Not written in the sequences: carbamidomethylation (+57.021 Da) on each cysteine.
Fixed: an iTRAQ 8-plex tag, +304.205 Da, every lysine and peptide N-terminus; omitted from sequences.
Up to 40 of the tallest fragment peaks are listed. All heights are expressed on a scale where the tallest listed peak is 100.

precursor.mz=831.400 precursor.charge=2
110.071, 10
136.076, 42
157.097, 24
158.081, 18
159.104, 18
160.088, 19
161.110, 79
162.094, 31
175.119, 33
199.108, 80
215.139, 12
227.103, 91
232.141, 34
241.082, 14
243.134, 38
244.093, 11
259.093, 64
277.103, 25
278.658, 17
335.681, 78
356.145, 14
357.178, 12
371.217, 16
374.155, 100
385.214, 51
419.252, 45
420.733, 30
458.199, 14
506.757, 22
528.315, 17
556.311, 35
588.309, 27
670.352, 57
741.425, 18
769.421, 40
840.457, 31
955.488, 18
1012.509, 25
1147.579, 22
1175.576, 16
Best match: NHNVAN[+0.9840]GYLPEE, probability 0.99
Modified residues: deamidation on N6
Molecular formula: C65[13C]7H108N19[15N]O25
Matched intensity: 58%
Observed mass: 1660.785 Da
Order not shown by the fragments: none
Peak identities:
* 374.16 = y3+
* 227.10 = internal-PE
* 199.11 = internal-PE-CO
* 259.09 = y2-H2O+
* 670.35 = b3+
* 419.25 = b1+
* 136.08 = imm Y
* 769.42 = b4+
* 556.31 = b2+
* 840.46 = b5+
* 1012.51 = b7+
* 277.10 = y2+
* 506.76 = b7++
* 1147.58 = a8+
* 741.43 = a4+
* 955.49 = b6+
* 528.32 = a2+
* 1175.58 = b8+
* 356.15 = y3-H2O+
* 244.09 = internal-AN[+0.9840]G
* 110.07 = imm H

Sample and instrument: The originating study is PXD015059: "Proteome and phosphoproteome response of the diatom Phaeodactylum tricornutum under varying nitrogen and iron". The biological source of the sample is Phaeodactylum tricornutum. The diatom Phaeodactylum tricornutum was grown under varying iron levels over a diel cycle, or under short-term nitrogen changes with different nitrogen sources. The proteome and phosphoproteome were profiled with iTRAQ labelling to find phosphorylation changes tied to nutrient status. The sample: material: cells. Peptides were produced with trypsin as the protease. Data were collected on LTQ Orbitrap Velos.